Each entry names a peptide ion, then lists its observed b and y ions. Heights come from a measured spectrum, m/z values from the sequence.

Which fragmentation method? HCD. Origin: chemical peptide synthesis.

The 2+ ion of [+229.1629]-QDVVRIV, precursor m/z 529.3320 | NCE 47
118.086 4 y1
231.170 10 y2
358.229 15 b1
387.271 9 y3
414.250 8 b5^2
473.256 100 b2
486.340 15 y4
572.324 52 b3
585.408 25 y5
671.393 17 b4
700.435 6 y6

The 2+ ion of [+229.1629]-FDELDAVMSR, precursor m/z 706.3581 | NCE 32
175.119 15 y1
262.151 3 y2
377.239 11 b1
393.191 3 y3
492.266 34 b2
563.297 92 y5
621.308 15 b3
678.324 5 y6
734.392 8 b4
791.408 15 y7
849.419 100 b5
920.456 76 b6
1019.525 39 b7
1035.478 26 y9
1150.565 15 b8
1237.597 12 b9

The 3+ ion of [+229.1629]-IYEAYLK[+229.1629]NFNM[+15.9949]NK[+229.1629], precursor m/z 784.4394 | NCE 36
343.254 100 b1
376.276 42 y1
490.319 33 y2
506.318 33 b2
635.360 58 b3
670.405 50 b7^2
706.397 50 b4
727.426 42 b8^2
751.397 8 y4
800.961 25 b9^2
857.982 33 b10^2
858.979 17 y10^2
869.461 50 b5
931.500 8 b11^2
982.545 33 b6
1005.032 17 y12^2
1012.508 8 y6

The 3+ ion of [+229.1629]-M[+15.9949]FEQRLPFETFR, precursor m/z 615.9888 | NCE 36
175.119 64 y1
322.187 8 y2
377.206 6 b1
398.703 21 y6^2
423.235 40 y3
455.245 4 y7^2
469.242 13 b5^2
524.274 8 b2
525.784 4 b6^2
533.296 4 y8^2
552.278 11 y4
574.310 2 b7^2
597.325 100 y9^2
647.844 4 b8^2
653.317 15 b3
661.846 4 y10^2
699.346 15 y5
712.366 9 b9^2
735.380 21 y11^2
762.890 8 b10^2
781.375 2 b4
796.399 85 y6
836.424 2 b11^2
909.483 26 y7

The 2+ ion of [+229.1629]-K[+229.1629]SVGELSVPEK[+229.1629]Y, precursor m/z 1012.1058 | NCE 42
182.081 2 y1
536.842 11 b6^2
539.339 41 y2
580.358 11 b7^2
587.428 65 b1
668.382 9 y3
674.460 36 b2
765.434 100 y4
773.529 19 b3
830.550 16 b4
864.503 8 y5
951.535 6 y6
959.593 49 b5
1064.619 4 y7
1072.677 25 b6
1159.709 37 b7
1258.777 8 b8

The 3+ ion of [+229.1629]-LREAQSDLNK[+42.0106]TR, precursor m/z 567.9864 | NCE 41
175.119 67 y1
250.181 24 b2^2
276.167 21 y2
314.703 17 b3^2
343.254 18 b1
350.221 9 b4^2
414.250 12 b5^2
446.272 22 y3
457.766 6 b6^2
499.355 2 b2
515.280 100 b7^2
560.315 39 y4
571.822 13 b8^2
628.398 2 b3
628.843 28 b9^2
673.399 51 y5
680.352 1 y11^2
699.435 8 b4
713.896 3 b10^2
788.426 16 y6
827.494 1 b5
875.458 23 y7
1003.517 4 y8
1029.553 8 b7
1074.554 5 y9
1142.637 2 b8
1203.596 2 y10
1256.680 3 b9

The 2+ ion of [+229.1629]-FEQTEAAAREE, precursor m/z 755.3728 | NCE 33
377.239 67 b1
504.241 17 y4
506.281 83 b2
575.278 17 y5
617.325 100 b9^2
634.340 50 b3
646.315 100 y6
681.846 67 b10^2
735.387 33 b4
775.358 17 y7
864.430 83 b5
876.406 33 y8
935.467 67 b6
1004.464 50 y9
1006.504 67 b7
1077.541 33 b8
1133.507 50 y10

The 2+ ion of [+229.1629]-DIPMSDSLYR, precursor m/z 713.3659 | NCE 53
175.119 30 y1
338.182 5 y2
345.197 100 b1
451.266 2 y3
458.281 30 b2
538.298 12 y4
555.334 4 b3
686.374 3 b4
888.433 3 b6

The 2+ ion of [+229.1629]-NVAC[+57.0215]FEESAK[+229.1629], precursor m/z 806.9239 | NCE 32
344.213 99 b1
376.276 100 y1
443.282 88 b2
447.313 32 y2
514.319 62 b3
534.345 57 y3
663.387 45 y4
674.349 48 b4
792.430 40 y5
821.418 30 b5
939.498 44 y6
950.460 45 b6
1079.503 46 b7
1099.529 59 y7
1166.535 23 b8
1170.566 77 y8
1237.572 19 b9
1269.635 28 y9

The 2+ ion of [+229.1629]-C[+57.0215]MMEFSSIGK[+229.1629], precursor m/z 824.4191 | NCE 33
376.276 70 y1
390.201 72 b1
433.297 100 y2
521.241 60 b2
546.381 25 y3
633.413 44 y4
652.282 51 b3
720.445 59 y5
781.324 85 b4
867.514 61 y6
928.393 37 b5
996.556 22 y7
1015.425 26 b6
1102.457 29 b7
1258.637 34 y9

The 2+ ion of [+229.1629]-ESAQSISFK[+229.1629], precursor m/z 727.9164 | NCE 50
359.213 100 b1
376.276 35 y1
446.245 87 b2
517.282 53 b3
523.344 13 y2
610.376 15 y3
645.341 55 b4
723.460 3 y4
732.373 23 b5
810.492 2 y5
845.457 2 b6